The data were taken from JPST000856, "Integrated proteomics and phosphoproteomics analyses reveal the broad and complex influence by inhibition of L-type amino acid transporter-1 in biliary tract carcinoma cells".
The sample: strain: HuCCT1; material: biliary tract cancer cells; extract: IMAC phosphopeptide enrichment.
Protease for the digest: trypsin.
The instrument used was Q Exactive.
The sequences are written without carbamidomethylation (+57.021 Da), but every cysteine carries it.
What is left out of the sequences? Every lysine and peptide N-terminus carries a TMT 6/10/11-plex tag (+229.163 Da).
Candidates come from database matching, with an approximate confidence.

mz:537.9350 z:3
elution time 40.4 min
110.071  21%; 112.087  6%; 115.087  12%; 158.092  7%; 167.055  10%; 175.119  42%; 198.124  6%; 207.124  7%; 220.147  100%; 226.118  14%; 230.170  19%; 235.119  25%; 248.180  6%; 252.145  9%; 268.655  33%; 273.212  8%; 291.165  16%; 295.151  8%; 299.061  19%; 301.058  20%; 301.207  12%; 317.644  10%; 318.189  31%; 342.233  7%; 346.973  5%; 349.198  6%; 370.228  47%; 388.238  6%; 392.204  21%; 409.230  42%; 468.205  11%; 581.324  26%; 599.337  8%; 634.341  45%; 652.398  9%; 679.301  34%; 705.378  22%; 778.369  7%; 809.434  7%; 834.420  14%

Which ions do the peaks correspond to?
175.119: y1 +R
409.230: y3 +PH
634.341: y5 +PQ
705.378: y6 +A
834.420: y7 +E
301.207: b1 +A
468.205: b2 +S[Phospho]
679.301: b4 +PN
778.369: b5 +V
158.092: y1-NH3
295.151: y2-NH3
392.204: y3-NH3
370.228: b2-H3PO4
581.324: b4-H3PO4
809.434: b6-H3PO4
273.212: a1
198.124: internal PQ-CO
207.124: internal PH-CO
226.118: internal PQ
235.119: internal PH
110.071: imm H
112.087: imm R-NH3
230.170: tag ion

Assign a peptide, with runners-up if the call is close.
AS[Phospho]PNVEAPQPHR
Confidence: high, 99%
Lower-ranked matches: none in contention

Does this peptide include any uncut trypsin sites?
Zero missed sites.

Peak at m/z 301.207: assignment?
The peak at m/z 301.207 is b1: the first residue (A), charge 1+.

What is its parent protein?
Lipopolysaccharide-responsive and beige-like anchor protein (LRBA, P50851), residues 1260 to 1271.

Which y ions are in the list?
y1, y3, y5, y6 and y7.